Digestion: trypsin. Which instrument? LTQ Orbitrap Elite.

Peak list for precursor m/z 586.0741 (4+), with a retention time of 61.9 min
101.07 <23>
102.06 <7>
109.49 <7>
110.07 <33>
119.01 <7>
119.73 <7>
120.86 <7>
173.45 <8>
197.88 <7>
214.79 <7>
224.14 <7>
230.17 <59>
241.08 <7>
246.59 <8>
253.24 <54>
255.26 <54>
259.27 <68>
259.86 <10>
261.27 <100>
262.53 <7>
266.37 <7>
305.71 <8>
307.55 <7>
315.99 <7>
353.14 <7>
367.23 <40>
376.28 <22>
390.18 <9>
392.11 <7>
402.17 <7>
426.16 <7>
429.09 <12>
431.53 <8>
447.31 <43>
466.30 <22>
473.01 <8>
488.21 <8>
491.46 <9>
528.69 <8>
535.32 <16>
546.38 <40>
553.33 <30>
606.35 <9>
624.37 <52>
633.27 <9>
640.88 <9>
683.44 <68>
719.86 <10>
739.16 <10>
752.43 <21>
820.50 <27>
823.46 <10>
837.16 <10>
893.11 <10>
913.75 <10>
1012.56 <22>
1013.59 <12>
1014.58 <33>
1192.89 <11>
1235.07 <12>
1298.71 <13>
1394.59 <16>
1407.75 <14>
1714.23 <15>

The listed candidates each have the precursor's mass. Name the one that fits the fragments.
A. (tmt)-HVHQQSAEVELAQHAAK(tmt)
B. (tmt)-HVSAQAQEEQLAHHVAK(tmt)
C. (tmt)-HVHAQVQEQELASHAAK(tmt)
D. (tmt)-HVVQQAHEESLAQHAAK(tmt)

Answer: B, (tmt)-HVSAQAQEEQLAHHVAK(tmt). How many b and y ions match? 4 for A, 11 for B, 4 for C and 4 for D.

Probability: 99%
Ion assignments: Q immonium at 101.07; E immonium at 102.06; H immonium at 110.07; tag ion at 230.17; b(1) at 367.23; y(1) at 376.28; y(2) at 447.31; b(2) at 466.30; b(3)-H2O at 535.32; y(3) at 546.38; b(3) at 553.33; b(4)-H2O at 606.35; b(4) at 624.37; y(4) at 683.44; b(5) at 752.43; y(5) at 820.50; b(6) at 823.46